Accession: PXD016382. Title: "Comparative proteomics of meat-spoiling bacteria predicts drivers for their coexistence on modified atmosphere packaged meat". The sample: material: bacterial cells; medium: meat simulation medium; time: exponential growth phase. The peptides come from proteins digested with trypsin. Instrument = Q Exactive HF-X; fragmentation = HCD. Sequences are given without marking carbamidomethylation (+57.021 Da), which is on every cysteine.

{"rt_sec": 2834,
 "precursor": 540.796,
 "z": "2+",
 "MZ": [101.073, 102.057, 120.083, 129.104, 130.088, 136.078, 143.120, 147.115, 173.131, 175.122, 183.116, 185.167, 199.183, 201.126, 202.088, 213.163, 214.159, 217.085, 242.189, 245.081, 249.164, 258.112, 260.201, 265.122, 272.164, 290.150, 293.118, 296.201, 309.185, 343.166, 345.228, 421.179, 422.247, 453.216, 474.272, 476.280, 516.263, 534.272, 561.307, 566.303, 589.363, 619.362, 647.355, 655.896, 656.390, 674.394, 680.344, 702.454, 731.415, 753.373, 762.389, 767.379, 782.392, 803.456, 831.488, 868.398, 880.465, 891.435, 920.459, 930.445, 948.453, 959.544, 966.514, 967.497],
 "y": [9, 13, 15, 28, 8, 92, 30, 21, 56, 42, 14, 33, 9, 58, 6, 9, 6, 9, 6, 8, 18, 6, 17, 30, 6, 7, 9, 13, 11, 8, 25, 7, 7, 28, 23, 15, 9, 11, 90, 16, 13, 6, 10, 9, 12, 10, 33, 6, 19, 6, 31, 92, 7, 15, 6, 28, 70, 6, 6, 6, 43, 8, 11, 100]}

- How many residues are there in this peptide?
  It contains 9 residues.

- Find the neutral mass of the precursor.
  Multiplying (m/z − 1.00728) by 2 gives a neutral mass of 1079.577 Da.

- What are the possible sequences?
  ISLSNLYDR
Conf.: confident
Next best: n/a

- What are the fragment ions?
  136.078,imm(Y)
173.131,a(2)
175.122,y(1)
183.116,b(2)-H2O
201.126,b(2)
290.150,y(2)
296.201,b(3)-H2O
453.216,y(3)
566.303,y(4)
680.344,y(5)
767.379,y(6)
880.465,y(7)
967.497,y(8)
Likely interfering peptide: ERFTLDEGLSEAVR [z=3] - y(3) 345.228, y(4) 474.272, b(4) 534.272, y(5) 561.307, b(5) 647.355, y(6) 674.394, y(7) 731.415, b(6) 762.389, b(7) 891.435, b(8) 948.453